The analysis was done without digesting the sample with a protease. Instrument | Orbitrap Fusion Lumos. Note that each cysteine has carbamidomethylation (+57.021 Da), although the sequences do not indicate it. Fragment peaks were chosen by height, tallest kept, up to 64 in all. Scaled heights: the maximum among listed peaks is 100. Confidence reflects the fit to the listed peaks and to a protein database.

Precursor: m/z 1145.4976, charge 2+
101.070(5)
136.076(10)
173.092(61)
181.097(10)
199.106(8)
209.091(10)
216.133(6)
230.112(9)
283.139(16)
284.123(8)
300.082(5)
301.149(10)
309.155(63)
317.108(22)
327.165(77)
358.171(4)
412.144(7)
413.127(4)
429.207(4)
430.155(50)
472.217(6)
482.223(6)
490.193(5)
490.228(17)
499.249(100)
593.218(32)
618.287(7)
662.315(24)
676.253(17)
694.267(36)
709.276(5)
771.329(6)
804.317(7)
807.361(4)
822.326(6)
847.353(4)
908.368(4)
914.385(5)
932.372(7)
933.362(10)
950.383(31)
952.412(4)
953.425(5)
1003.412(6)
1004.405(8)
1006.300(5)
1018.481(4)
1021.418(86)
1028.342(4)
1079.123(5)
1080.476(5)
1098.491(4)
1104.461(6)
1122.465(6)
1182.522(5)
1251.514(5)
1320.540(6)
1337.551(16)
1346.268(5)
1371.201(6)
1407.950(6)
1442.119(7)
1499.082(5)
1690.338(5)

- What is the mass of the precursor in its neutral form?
  Neutral mass: 2288.981 Da; formula: (m/z − 1.00728) × 2.

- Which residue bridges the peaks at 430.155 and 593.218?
  The peaks are 163.063 apart, matching tyrosine (Y) with residue mass 163.063.

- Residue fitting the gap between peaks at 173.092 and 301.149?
  The peaks are 128.057 apart, matching glutamine (Q) with residue mass 128.059.

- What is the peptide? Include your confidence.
  (ac)-ASNDYTQQATQSYGAYPTQPG [almost certain, 99%]

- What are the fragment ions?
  [(499.249, "y5"), (1021.418, "b9"), (327.165, "int PTQ"), (309.155, "int PTQ-H2O"), (173.092, "y2"), (430.155, "b4"), (694.267, "b6"), (593.218, "b5"), (950.383, "b8"), (662.315, "y6"), (317.108, "int SND"), (490.228, "int YPTQ"), (676.253, "b6-H2O"), (1337.551, "b12"), (283.139, "y3-H2O"), (933.362, "b8-NH3"), (301.149, "y3"), (181.097, "int PT-H2O"), (136.076, "Imm-Y"), (230.112, "int TQ"), (199.106, "int PT"), (284.123, "y3-NH3"), (412.144, "b4-H2O"), (804.317, "b7-H2O"), (932.372, "b8-H2O"), (1320.540, "b12-NH3"), (1122.465, "b10"), (822.326, "b7"), (482.223, "y5-NH3"), (1104.461, "b10-H2O"), (1003.412, "b9-H2O"), (953.425, "y9"), (101.070, "Imm-Q"), (358.171, "int TQQ"), (429.207, "int TQQA"), (413.127, "b4-NH3")]

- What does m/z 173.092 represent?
  The peak at m/z 173.092 comes from y2, that is, the last 2 residues (PG), charge 1+.

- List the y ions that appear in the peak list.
  y2, y3, y5, y6 and y9.

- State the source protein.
  RNA-binding protein FUS (FUS, P35637, Homo sapiens), residues 2 to 22.

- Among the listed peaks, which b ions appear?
  b4, b5, b6, b7, b8, b9, b10 and b12.